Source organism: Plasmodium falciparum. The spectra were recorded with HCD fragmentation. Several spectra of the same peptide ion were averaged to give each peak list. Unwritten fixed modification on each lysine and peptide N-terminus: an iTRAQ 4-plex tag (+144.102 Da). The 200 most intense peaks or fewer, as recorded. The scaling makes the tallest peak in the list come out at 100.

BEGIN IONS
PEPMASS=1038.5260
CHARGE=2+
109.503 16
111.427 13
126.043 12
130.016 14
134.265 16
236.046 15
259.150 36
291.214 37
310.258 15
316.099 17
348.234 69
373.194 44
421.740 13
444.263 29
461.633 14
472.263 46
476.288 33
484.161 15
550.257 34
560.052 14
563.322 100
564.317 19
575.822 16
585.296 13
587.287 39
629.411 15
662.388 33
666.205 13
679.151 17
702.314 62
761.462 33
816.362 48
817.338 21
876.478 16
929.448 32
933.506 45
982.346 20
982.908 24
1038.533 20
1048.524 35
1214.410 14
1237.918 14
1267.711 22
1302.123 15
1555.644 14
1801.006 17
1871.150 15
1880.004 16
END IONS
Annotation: 291.214 -> y1 +K, 348.234 -> y2 +G, 476.288 -> y3 +Q, 563.322 -> y4 +S, 662.388 -> y5 +V, 761.462 -> y6 +V, 876.478 -> y7 +D, 933.506 -> y8 +G, 1048.524 -> y9 +D, 259.150 -> b1 +N, 373.194 -> b2 +N, 472.263 -> b3 +V, 587.287 -> b4 +D, 702.314 -> b5 +D, 816.362 -> b6 +N, 929.448 -> b7 +L, 444.263 -> a3, 1038.533 -> precursor++, 564.317 -> y4 iso1
ID: NNVDDNLVDGDVVSQGK
Assignment confidence: near certain
Other contenders: nothing close
PTMs: only the fixed ones | Intensity explained: 62%